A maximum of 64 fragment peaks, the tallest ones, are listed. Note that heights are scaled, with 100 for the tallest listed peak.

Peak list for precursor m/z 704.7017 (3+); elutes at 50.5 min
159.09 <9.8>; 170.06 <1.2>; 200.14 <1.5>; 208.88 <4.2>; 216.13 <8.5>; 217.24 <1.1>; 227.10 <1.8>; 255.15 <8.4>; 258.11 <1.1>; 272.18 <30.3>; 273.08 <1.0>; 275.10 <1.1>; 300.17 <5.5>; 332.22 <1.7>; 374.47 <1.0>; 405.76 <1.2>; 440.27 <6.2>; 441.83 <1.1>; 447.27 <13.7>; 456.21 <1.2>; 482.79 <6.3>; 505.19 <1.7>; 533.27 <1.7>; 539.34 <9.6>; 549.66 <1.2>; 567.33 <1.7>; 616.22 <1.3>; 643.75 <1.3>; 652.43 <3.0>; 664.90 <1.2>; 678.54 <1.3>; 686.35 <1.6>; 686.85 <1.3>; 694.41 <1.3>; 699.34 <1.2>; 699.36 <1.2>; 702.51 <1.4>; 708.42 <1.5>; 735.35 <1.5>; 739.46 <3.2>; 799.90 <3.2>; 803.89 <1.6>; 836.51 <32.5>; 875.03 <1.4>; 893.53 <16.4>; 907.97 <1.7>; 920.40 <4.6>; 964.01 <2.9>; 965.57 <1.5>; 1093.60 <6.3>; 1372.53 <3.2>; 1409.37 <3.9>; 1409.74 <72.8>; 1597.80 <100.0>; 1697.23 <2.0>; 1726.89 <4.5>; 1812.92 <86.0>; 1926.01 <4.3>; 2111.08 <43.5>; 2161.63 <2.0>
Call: WISKPEYDEAGPSIVHRK (firm)
Mods: none
Monoisotopic mass: 2111.0800 Da
Matched intensity: 64%
Source protein: Actin, gamma-enteric smooth muscle (ACTG2, P63267)
Residues: 357-374
Neutral mass: 2111.083 Da
Fragment annotation:
159.09 <9.8> imm(W); 170.06 <1.2> unknown; 200.14 <1.5> unknown; 208.88 <4.2> unknown; 216.13 <8.5> SK internal; 217.24 <1.1> unknown; 227.10 <1.8> PE internal; 255.15 <8.4> unknown; 258.11 <1.1> EAG internal; 272.18 <30.3> a2; 273.08 <1.0> unknown; 275.10 <1.1> unknown; 300.17 <5.5> b2; 332.22 <1.7> unknown; 374.47 <1.0> unknown; 405.76 <1.2> unknown; 440.27 <6.2> y3; 441.83 <1.1> unknown; 447.27 <13.7> y8 2+; 456.21 <1.2> unknown; 482.79 <6.3> y9 2+; 505.19 <1.7> PEYD internal; 533.27 <1.7> unknown; 539.34 <9.6> y4; 549.66 <1.2> unknown; 567.33 <1.7> unknown; 616.22 <1.3> unknown; 643.75 <1.3> unknown; 652.43 <3.0> y5; 664.90 <1.2> unknown; 678.54 <1.3> unknown; 686.35 <1.6> y12 2+; 686.85 <1.3> unknown; 694.41 <1.3> unknown; 699.34 <1.2> unknown; 699.36 <1.2> unknown; 702.51 <1.4> unknown; 708.42 <1.5> unknown; 735.35 <1.5> unknown; 739.46 <3.2> y6; 799.90 <3.2> unknown; 803.89 <1.6> unknown; 836.51 <32.5> y7; 875.03 <1.4> unknown; 893.53 <16.4> y8; 907.97 <1.7> unknown; 920.40 <4.6> unknown; 964.01 <2.9> unknown; 965.57 <1.5> unknown; 1093.60 <6.3> y10; 1372.53 <3.2> unknown; 1409.37 <3.9> unknown; 1409.74 <72.8> unknown; 1597.80 <100.0> y14; 1697.23 <2.0> unknown; 1726.89 <4.5> unknown; 1812.92 <86.0> y16; 1926.01 <4.3> y17; 2111.08 <43.5> unknown; 2161.63 <2.0> unknown

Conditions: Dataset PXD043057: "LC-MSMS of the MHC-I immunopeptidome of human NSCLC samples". The sample derives from Homo sapiens. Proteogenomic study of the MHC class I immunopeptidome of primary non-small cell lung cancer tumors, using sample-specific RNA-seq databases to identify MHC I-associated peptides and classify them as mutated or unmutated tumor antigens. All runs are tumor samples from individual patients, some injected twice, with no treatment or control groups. Sample conditions: material: lung tumor tissue; clinical group: non-small cell lung carcinoma; extract: MHC class I immunoprecipitation (W6/32), eluted peptides. Take into account that no protease digestion was applied to these peptides. What were the spectra measured on? orbitrap.